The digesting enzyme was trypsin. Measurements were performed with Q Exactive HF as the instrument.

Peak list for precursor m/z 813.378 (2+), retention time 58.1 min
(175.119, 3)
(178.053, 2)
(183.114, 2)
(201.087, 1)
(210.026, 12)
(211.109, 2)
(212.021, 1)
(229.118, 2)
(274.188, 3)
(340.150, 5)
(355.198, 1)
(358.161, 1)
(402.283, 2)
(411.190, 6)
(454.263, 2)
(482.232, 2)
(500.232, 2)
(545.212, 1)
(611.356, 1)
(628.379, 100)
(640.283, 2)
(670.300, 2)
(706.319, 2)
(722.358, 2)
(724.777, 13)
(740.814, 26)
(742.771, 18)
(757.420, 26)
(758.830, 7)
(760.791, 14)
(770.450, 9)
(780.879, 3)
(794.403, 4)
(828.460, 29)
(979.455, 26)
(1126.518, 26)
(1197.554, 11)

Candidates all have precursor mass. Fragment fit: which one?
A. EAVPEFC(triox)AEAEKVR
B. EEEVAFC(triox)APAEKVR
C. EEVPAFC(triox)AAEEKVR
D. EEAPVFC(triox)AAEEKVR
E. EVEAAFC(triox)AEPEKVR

E, EVEAAFC(triox)AEPEKVR. A count of matched b and y ions gives 4 for A, 4 for B, 4 for C, 3 for D and 12 for E.

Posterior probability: 90%
Assignments: 175.119: y1; 201.087: EA internal; 211.109: b2-H2O; 229.118: b2; 274.188: y2; 340.150: b3-H2O; 355.198: PEK internal; 358.161: b3; 402.283: y3; 411.190: b4-H2O; 454.263: PEKV internal; 482.232: b5-H2O; 500.232: b5; 611.356: y5-NH3; 628.379: y5; 757.420: y6; 828.460: y7; 979.455: y8; 1126.518: y9; 1197.554: y10